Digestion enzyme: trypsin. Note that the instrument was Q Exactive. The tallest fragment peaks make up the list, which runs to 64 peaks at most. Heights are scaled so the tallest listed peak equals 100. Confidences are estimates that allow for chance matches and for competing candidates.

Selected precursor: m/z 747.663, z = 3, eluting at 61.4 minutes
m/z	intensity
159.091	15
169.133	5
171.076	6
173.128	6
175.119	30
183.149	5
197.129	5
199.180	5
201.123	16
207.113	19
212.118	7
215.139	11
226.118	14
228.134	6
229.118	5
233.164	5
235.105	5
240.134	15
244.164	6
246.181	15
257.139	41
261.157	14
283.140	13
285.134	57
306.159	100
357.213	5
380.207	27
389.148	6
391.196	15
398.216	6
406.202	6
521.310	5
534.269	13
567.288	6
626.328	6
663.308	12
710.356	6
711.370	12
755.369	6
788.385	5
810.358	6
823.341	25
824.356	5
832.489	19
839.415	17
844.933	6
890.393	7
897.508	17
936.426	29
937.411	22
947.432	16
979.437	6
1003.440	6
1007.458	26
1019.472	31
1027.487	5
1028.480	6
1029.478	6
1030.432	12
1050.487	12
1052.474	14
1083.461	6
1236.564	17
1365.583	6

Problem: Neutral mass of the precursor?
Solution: Evaluating 3 × (m/z − 1.00728) gives 2239.967 Da.

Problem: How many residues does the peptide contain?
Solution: It contains 17 residues.

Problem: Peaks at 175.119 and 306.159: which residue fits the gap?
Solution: Subtraction gives 131.040, which matches the residue mass of methionine (M) (131.040).

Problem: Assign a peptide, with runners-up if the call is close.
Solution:
1. HFILDEC[+57.0215]DKM[+15.9949]LC[+57.0215]ELDMR	almost certain

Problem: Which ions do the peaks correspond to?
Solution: y1 at 175.119 | int. LD-CO at 201.123 | int. LD at 229.118 | a2 at 257.139 | b2 at 285.134 | y2 at 306.159 | b3-H2O at 380.207 | b3 at 398.216 | y4 at 534.269 | b5 at 626.328 | y5 at 663.308 | b6 at 755.369 | y6 at 823.341 | y7 at 936.426 | b8 at 1030.432 | y8 at 1083.461

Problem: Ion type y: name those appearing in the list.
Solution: y1, y2, y4, y5, y6, y7 and y8.

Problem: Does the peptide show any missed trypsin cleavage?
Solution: 1, namely after K9.

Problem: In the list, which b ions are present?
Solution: b2, b3, b5, b6 and b8.

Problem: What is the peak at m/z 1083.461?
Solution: m/z 1083.461 is labelled y8, which refers to the last 8 residues (MLCELDMR), charge 1+.